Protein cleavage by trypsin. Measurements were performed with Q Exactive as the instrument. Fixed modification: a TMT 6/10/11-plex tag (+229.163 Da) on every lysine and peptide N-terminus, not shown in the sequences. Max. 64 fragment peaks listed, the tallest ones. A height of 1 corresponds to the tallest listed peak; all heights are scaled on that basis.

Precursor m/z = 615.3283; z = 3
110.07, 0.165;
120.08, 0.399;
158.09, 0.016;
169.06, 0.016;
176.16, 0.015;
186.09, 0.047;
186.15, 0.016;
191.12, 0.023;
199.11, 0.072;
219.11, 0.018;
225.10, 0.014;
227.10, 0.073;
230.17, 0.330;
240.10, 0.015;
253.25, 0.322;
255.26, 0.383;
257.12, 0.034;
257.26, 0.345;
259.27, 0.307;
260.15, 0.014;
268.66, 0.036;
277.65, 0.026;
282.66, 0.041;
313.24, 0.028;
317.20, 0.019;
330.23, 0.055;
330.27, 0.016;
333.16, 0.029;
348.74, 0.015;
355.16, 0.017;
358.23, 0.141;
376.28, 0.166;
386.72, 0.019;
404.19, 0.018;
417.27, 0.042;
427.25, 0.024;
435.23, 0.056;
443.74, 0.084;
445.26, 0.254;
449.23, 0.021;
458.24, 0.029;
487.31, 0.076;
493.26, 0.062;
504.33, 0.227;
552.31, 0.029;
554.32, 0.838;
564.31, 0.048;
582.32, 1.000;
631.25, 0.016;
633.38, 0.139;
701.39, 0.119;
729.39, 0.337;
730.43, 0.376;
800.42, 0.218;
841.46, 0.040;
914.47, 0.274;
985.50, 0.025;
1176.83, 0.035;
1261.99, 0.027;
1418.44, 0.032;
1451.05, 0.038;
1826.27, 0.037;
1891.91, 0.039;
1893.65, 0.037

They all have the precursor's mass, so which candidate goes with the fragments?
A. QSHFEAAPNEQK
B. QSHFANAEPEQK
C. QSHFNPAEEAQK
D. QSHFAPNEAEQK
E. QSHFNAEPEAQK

The answer is QSHFANAEPEQK, option B. Number of matched b and y ions: 7 for A, 12 for B, 6 for C, 8 for D and 7 for E.

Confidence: 99%
Peak identities:
Imm-H	110.07
Imm-F	120.08
AN-28 internal	158.09
AN internal	186.09
FA-28 internal	191.12
EP-28 internal	199.11
FA internal	219.11
SH internal	225.10
EP internal	227.10
intact tag	230.17
ANA internal	257.12
b3-18^2	282.66
a1	330.23
FAN internal	333.16
PEQ internal	355.16
b1	358.23
y1	376.28
FANA internal	404.19
a2	417.27
b2-18	427.25
b2	445.26
b6-17^2	449.23
y2-17	487.31
b7^2	493.26
y2	504.33
a3	554.32
b3-18	564.31
b3	582.32
y3	633.38
a4	701.39
b4	729.39
y4	730.43
b5	800.42
y5-18	841.46
b6	914.47
b7	985.50